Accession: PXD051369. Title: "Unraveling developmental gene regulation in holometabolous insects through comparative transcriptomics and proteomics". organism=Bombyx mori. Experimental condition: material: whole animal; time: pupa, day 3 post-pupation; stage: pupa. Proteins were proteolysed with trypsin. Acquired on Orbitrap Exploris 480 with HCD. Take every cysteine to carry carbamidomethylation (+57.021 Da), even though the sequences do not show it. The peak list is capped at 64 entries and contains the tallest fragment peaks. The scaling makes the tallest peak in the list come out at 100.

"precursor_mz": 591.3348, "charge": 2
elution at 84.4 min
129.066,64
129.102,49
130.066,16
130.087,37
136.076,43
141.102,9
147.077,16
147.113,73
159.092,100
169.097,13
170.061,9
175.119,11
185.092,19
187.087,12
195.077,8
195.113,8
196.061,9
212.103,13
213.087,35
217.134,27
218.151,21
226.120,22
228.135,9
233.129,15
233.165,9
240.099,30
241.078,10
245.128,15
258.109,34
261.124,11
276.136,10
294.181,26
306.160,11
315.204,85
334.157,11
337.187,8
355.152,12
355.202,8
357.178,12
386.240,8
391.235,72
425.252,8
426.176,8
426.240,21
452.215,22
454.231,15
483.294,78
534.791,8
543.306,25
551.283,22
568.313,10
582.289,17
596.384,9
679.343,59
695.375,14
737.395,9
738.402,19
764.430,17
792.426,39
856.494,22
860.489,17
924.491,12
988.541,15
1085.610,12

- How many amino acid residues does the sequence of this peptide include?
  Peptide length = 11 residues.

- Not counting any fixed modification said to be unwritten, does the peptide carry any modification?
  No, there is none to report.

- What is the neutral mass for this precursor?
  1180.655 Da, the result of (m/z minus 1.00728) times 2.

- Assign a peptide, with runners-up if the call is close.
  1. DPIPYLPPAAK | confident, 99%

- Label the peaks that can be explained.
  483.294 [y5], 147.113 [y1], 129.102 [y1-H2O], 136.076 [imm(Y)], 130.087 [y1-NH3], 213.087 [b2], 856.494 [y8], 218.151 [y2], 185.092 [a2], 568.313 [internal PYLPP], 596.384 [y6], 337.187 [internal PPAA], 195.077 [b2-H2O], 386.240 [y4]

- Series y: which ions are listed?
  y1, y2, y4, y5, y6 and y8.

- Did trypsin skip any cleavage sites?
  None.

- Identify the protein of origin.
  U1 small nuclear ribonucleoprotein 70 kDa (A0A8R2AGJ1), residues 17 to 27.

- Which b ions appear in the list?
  b2.